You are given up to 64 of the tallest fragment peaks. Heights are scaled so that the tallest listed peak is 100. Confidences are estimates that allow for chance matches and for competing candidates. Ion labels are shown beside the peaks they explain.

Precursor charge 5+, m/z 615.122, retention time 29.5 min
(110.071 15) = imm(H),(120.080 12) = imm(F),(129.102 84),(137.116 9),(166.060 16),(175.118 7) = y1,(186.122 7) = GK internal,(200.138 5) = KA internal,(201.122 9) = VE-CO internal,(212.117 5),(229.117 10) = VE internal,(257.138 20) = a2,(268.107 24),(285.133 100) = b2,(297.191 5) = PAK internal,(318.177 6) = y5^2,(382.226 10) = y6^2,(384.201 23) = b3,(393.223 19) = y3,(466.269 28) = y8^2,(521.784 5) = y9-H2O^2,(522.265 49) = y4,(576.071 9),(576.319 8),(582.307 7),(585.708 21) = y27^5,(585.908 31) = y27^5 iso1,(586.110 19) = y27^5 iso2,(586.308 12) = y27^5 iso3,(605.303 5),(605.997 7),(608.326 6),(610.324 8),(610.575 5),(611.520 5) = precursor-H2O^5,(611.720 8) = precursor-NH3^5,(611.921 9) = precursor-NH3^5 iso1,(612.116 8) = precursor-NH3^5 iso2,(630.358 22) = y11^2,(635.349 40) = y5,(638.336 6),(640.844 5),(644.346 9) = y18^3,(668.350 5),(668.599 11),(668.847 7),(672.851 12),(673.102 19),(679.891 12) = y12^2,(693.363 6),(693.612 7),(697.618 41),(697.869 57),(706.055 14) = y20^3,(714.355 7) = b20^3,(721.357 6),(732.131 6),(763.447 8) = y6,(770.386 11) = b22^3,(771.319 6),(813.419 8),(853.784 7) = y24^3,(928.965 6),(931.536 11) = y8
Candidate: FHVEEEGKGKDASGNKVKAEPAKIEAFR, confident
Cleavages seen: 14 of 27
Protein: Phosphoglycerate kinase 1 (PGK1, P00558)

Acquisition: Material from Homo sapiens was analysed. Experimental condition: material: cell lysate; method: SILAC, Q Exactive; silac pair: MCF-10A vs MCF-7. The digestion used trypsin. Precursors were fragmented using HCD.